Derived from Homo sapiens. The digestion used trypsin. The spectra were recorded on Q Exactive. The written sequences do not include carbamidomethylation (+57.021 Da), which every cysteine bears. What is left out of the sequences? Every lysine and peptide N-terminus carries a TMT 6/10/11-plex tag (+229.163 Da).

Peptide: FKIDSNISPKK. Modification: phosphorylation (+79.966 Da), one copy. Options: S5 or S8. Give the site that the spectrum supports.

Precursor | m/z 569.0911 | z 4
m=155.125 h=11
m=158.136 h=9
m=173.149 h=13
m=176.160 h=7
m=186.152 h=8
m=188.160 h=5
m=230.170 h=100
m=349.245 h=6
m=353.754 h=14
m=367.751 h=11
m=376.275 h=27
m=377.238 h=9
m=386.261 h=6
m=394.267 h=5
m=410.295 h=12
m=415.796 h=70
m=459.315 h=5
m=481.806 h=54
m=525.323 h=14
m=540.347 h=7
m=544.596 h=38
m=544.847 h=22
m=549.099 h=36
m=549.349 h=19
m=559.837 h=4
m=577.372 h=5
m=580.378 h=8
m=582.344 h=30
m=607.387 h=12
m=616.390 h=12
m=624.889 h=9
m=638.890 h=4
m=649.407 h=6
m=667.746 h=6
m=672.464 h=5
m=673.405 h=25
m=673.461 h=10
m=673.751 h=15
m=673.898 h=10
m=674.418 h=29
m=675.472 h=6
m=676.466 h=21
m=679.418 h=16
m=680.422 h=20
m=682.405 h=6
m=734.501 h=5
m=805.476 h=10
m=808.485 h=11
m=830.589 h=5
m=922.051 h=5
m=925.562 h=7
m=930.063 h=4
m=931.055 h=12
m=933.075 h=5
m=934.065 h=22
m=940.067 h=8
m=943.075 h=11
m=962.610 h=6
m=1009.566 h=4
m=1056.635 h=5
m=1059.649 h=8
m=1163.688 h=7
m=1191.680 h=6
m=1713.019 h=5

The assignment to S8 agrees with b5^2+ at 525.323, b6^2+ at 582.344 and b6 at 1163.688, while the assignment to S5 does not. The site is S8: FKIDSNIS[Phospho]PKK.

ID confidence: confident
Labelled peaks:
m/z 230.170: cleaved tag
m/z 349.245: a1
m/z 367.751: b2^2+
m/z 376.275: y1
m/z 377.238: b1
m/z 415.796: y3^2+
m/z 481.806: b4^2+
m/z 525.323: b5^2+
m/z 544.596: parent-98^4+
m/z 544.847: parent-98^4+ isotope
m/z 582.344: b6^2+
m/z 607.387: y7-98^2+
m/z 638.890: b7^2+
m/z 673.405: int. KIDS
m/z 734.501: b2
m/z 830.589: y3
m/z 962.610: b4
m/z 1163.688: b6